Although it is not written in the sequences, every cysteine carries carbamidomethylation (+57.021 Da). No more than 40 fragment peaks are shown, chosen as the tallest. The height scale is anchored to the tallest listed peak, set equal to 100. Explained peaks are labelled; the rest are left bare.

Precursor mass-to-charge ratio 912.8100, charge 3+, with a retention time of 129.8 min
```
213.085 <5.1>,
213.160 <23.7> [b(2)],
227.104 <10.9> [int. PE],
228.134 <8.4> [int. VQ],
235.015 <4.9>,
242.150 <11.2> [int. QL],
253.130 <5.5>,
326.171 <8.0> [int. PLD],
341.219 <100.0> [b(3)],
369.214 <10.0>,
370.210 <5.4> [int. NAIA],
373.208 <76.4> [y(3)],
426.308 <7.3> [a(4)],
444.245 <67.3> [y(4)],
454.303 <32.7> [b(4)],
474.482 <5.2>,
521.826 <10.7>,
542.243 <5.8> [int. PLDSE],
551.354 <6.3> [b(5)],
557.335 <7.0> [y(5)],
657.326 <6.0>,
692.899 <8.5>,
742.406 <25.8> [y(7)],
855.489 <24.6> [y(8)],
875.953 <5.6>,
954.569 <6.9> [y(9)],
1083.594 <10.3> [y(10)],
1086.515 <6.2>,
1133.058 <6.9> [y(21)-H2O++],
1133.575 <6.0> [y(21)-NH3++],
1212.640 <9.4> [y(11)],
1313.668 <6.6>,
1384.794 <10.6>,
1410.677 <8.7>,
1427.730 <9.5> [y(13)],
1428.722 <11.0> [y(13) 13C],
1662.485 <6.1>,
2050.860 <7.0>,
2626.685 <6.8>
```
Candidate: LVQLPLDSENSINTEEVINAIAPEK (99%)
Chemical formula: C119H198N30O43
Monoisotopic mass: 2735.4229 Da
Precursor error: -5.4 ppm
Bond coverage: 13 of 24
From protein: C-1-tetrahydrofolate synthase, cytoplasmic (MTHFD1, P11586)
Residues: 98-122
Measured neutral mass: 2735.408 Da
Stretches of unproven order: L1-V2, L6-I12, N13-T14, N19-A20, P23-K25

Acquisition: The sample was sourced from Homo sapiens. Sample details: material: cord blood-derived erythroid cells; fraction: SCX fraction 2; method: Q Exactive, label-free. Method used for fragmentation: HCD.